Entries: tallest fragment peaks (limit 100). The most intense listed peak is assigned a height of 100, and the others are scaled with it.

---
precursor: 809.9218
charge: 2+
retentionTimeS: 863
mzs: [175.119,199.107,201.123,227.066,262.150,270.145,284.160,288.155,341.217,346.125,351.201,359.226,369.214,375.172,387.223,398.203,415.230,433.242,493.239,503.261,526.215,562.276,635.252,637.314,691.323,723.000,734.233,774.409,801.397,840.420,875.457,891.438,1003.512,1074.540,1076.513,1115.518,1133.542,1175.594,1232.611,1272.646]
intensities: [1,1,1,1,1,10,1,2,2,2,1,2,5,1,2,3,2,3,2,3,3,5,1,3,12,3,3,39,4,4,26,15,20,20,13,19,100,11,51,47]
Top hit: VTSVVGGQSIEEQGTK (99%)
Mods: none | Formula: C67H115N19O27 | Cleavages seen: 9 of 15 | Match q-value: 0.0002 | Source protein: DEAD-box ATP-dependent RNA helicase 21 (CHLRE_13g592150v5, A0A2K3D159) | Position in protein: 595-610 | Species: Chlamydomonas reinhardtii
Interpreted peaks:
b_2	201.123
b_3-H2O	270.145
b_3	288.155
a_4	359.226
b_4-H2O	369.214
b_4	387.223
y_4-H2O	415.230
y_4	433.242
y_5	562.276
y_6	691.323
p-NH3^2	801.397
y_8	891.438
y_10	1076.513
y_11-H2O	1115.518
y_11	1133.542
y_12	1232.611

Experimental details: organism=Chlamydomonas reinhardtii. Recorded for this sample: material: cells, membrane-enriched pellet; treatment: UV-B; time: 16 h; medium: High Salt Medium. Protease for the digest: trypsin. Spectra from Q Exactive HF.